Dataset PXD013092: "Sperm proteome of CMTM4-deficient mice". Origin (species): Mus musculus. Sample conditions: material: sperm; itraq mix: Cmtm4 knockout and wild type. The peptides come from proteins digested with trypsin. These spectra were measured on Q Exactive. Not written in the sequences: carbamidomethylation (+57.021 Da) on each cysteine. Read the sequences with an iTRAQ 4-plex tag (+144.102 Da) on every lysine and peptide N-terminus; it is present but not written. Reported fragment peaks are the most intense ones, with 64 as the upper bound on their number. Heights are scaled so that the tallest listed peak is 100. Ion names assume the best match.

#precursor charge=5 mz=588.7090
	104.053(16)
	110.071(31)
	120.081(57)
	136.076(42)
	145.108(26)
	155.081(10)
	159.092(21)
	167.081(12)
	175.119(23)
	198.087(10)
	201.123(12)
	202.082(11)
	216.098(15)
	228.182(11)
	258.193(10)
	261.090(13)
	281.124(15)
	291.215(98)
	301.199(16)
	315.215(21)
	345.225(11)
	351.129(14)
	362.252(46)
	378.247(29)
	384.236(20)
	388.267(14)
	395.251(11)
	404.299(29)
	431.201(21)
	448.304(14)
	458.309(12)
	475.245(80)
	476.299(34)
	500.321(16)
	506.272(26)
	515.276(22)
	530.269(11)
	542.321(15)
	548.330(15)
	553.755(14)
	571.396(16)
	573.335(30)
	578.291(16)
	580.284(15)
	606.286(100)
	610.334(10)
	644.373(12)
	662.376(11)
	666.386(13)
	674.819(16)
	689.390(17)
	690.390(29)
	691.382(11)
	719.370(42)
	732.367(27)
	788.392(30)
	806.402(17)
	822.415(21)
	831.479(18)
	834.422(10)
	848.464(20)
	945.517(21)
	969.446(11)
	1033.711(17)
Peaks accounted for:
* 110.07 = immonium H
* 120.08 = immonium F
* 136.08 = immonium Y
* 145.11 = whole tag
* 175.12 = y1
* 431.20 = b3
* 506.27 = y4
* 530.27 = b4
* 553.76 = b8++
* 674.82 = b10++
* 732.37 = y6
* 969.45 = b7
Top candidate: GDNVYEFHLEFLDLVKPEPAYR (prob. 0.90)
Modifications: only the fixed ones
Molecular formula: C132[13C]6H203N31[15N]2O38
Mass error: -0.8 ppm
Explained intensity: 21%
Bond coverage: 8 of 21
Protein: Very-long-chain (3R)-3-hydroxyacyl-CoA dehydratase 3 (Hacd3, Q8K2C9)
Location: 51-72
Observed mass: 2938.509 Da